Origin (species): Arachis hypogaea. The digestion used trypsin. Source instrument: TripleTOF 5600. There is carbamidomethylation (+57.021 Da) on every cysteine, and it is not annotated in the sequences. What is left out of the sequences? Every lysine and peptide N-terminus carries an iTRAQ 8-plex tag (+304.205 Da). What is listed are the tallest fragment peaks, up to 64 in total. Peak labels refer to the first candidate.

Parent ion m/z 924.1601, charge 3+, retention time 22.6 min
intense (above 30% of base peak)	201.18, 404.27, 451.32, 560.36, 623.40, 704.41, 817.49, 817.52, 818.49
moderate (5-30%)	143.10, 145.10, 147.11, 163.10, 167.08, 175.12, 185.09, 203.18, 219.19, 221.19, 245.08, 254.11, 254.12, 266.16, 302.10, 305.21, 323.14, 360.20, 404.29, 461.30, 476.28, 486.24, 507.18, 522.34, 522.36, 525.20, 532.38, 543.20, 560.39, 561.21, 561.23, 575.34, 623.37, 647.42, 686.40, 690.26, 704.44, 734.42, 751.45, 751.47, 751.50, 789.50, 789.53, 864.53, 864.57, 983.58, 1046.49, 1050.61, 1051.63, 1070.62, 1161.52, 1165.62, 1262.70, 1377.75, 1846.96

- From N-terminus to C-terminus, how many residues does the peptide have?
  Residues: 22.

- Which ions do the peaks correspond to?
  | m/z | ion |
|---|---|
| 451.32 | y1 +K |
| 522.36 | y2 +A |
| 623.40 | y3 +T |
| 751.47 | y4 +Q |
| 864.53 | y5 +L |
| 1050.61 | y7 +GE |
| 1165.62 | y8 +D |
| 404.27 | b1 +V |
| 461.30 | b2 +G |
| 704.44 | b5 +VSG |
| 817.49 | b6 +L |
| 1262.70 | b11 |
| 734.42 | y4-17 |
| 983.58 | b8-18 |
| 1070.62 | b9-18 |
| 532.38 | a3 |
| 302.10 | int. DGE |
| 561.21 | int. PSSSSD |
| 305.21 | tag ion |

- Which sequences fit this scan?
  VGVSGLPSSSSDEVDGELQTAK
Conf.: very high